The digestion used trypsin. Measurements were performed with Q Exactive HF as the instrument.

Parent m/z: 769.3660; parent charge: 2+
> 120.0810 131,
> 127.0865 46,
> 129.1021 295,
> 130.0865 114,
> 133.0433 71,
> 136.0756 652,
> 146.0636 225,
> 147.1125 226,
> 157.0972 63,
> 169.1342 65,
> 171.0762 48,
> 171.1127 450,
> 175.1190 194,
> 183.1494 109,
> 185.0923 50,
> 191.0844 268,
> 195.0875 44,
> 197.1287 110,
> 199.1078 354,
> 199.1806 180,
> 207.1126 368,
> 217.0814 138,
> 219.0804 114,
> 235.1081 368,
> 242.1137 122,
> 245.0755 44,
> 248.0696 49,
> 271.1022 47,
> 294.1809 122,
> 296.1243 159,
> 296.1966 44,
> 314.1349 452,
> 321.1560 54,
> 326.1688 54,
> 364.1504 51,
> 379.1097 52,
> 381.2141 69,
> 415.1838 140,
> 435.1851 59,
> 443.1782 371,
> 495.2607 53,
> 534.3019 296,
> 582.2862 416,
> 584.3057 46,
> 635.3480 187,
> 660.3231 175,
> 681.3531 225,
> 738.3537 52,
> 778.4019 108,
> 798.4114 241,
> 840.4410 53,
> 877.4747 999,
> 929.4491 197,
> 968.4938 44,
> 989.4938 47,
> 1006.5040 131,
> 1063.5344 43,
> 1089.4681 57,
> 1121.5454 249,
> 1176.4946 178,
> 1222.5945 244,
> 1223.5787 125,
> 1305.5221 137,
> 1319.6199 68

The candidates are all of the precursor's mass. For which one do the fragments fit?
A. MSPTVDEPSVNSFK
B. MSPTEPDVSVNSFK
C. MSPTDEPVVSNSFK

C fits best. Matched ions (b and y): 10 for A, 9 for B and 12 for C.

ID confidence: 99%
Marked peaks: y8 at 877.4747, internal PTD at 314.1349, y5 at 582.2862, internal PTDE at 443.1782, y1-H2O at 129.1021, a2 at 191.0844, y10 at 1121.5454, y11 at 1222.5945, y1 at 147.1125, y6 at 681.3531, y12 2+ at 660.3231, internal PTD-H2O at 296.1243, y9 at 1006.5040, immonium F at 120.0810, y2 at 294.1809, y1-NH3 at 130.0865, b2 at 219.0804, y3 at 381.2141, internal EPV at 326.1688, y4 at 495.2607, y9-NH3 at 989.4938, internal PVVSNS at 584.3057, internal PVV at 296.1966
Probable co-eluting peptide: YAESC[Carbamidomethyl]MYTPVYR (2+, m/z 770.33): y1 at 175.1190, b2 at 235.1081, b3 at 364.1504, y4 at 534.3019, y5 at 635.3480, y6 at 798.4114, y7 at 929.4491